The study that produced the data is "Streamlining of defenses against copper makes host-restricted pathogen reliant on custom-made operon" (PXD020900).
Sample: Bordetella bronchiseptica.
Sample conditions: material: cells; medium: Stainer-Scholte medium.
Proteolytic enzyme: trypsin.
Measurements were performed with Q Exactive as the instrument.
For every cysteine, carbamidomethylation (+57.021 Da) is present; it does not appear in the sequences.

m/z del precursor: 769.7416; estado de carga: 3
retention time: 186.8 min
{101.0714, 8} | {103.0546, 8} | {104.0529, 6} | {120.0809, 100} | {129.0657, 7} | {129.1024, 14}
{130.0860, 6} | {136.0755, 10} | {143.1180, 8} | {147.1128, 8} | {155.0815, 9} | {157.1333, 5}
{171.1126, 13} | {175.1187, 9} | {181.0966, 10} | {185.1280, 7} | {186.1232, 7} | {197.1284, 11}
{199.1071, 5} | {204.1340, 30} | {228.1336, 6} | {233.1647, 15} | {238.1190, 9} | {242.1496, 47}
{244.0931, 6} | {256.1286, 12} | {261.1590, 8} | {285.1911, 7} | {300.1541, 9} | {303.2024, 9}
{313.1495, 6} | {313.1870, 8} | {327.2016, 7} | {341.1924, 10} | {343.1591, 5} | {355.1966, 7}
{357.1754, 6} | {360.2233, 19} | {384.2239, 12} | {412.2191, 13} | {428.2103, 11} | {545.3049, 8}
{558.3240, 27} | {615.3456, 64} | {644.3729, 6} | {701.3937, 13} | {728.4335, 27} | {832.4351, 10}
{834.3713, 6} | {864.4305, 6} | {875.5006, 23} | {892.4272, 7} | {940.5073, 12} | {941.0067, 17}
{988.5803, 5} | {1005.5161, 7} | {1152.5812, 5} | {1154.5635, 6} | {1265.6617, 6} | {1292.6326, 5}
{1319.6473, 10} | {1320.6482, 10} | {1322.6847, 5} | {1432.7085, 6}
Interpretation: AGLADPSRPYGSFLFLGPTGVGK (confident, 99%)
Formula: C107H163N27O30 | Cleavages seen: 13 of 22 | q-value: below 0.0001 | Protein match: Chaperone protein ClpB (clpB, Q7WHB6) | Location: 595-617 | Protein's organism: Bordetella bronchiseptica | Observed mass: 2306.203 Da | Order not fixed by the main ion series: A1-G2, P6-F13, P18-T19
Matched peaks:
{101.0714, 8} = a2 | {103.0546, 8} = ? | {104.0529, 6} = ? | {120.0809, 100} = imm(F) | {129.0657, 7} = b2 | {129.1024, 14} = y1-H2O
{130.0860, 6} = y1-NH3 | {136.0755, 10} = imm(Y) | {143.1180, 8} = int(GL-CO) | {147.1128, 8} = y1 | {155.0815, 9} = int(GP) | {157.1333, 5} = int(LA-CO)
{171.1126, 13} = int(GL) | {175.1187, 9} = ? | {181.0966, 10} = int(PT-H2O) | {185.1280, 7} = int(LA) | {186.1232, 7} = y2-H2O | {197.1284, 11} = ?
{199.1071, 5} = int(PT) | {204.1340, 30} = y2 | {228.1336, 6} = ? | {233.1647, 15} = int(FL-CO) | {238.1190, 9} = int(GPT-H2O) | {242.1496, 47} = b3
{244.0931, 6} = ? | {256.1286, 12} = int(GPT) | {261.1590, 8} = int(FL) | {285.1911, 7} = y3-H2O | {300.1541, 9} = int(LAD) | {303.2024, 9} = y3
{313.1495, 6} = int(GPTG) | {313.1870, 8} = b4 | {327.2016, 7} = ? | {341.1924, 10} = int(PSR) | {343.1591, 5} = ? | {355.1966, 7} = int(PTGV)
{357.1754, 6} = int(GLAD) | {360.2233, 19} = y4 | {384.2239, 12} = ? | {412.2191, 13} = int(PTGVG) | {428.2103, 11} = b5 | {545.3049, 8} = ?
{558.3240, 27} = y6 | {615.3456, 64} = y7 | {644.3729, 6} = ? | {701.3937, 13} = ? | {728.4335, 27} = y8 | {832.4351, 10} = ?
{834.3713, 6} = ? | {864.4305, 6} = ? | {875.5006, 23} = y9 | {892.4272, 7} = ? | {940.5073, 12} = y18 2+ | {941.0067, 17} = y18 2+ M+1
{988.5803, 5} = y10 | {1005.5161, 7} = ? | {1152.5812, 5} = ? | {1154.5635, 6} = b12-H2O | {1265.6617, 6} = ? | {1292.6326, 5} = ?
{1319.6473, 10} = b13 | {1320.6482, 10} = b13 M+1 | {1322.6847, 5} = ? | {1432.7085, 6} = b14